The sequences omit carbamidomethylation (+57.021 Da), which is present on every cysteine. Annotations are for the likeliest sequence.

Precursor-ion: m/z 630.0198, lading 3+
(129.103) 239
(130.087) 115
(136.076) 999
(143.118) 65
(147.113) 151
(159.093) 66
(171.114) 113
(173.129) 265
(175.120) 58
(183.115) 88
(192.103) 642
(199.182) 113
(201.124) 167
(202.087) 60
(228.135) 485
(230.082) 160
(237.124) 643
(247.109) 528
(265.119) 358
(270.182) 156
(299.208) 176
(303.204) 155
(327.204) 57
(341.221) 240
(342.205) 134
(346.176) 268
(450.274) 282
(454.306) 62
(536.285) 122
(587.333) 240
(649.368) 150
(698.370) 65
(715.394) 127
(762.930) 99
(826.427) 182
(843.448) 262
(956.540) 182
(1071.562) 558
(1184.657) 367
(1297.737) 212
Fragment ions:
ion	m/z
y1	147.113
y3	303.204
y4	450.274
y5	587.333
y6	715.394
y7	843.448
y8	956.540
y9	1071.562
y9 2+	536.285
y10	1184.657
y11	1297.737
y11 2+	649.368
y14 2+	762.930
b2	265.119
y1-H2O	129.103
y1-NH3	130.087
y6-NH3	698.370
y7-NH3	826.427
b2-H2O	247.109
b3-H2O	346.176
a2	237.124
internal-VA-CO	143.118
internal-VA	171.114
internal-TV-CO	173.129
internal-TV-H2O	183.115
internal-TV	201.124
internal-VAG	228.135
internal-GVL	270.182
internal-VAGV	327.204
internal-AGVL	341.221
internal-LLD	342.205
imm. Y	136.076
Peptide: YTVAGVLLDIQQHFGVK
Match confidence: 99%
Mods: none
Backbone bonds with an ion: 12 of 16
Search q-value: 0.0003
Precursor neutral mass: 1887.038 Da

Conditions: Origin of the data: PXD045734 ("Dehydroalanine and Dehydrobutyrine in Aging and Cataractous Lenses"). The sample comes from Homo sapiens. The sample: material: lens fiber cells; extract: urea-insoluble fraction. Enzyme used for proteolysis: trypsin. The instrument was Q Exactive, and the fragmentation method was HCD.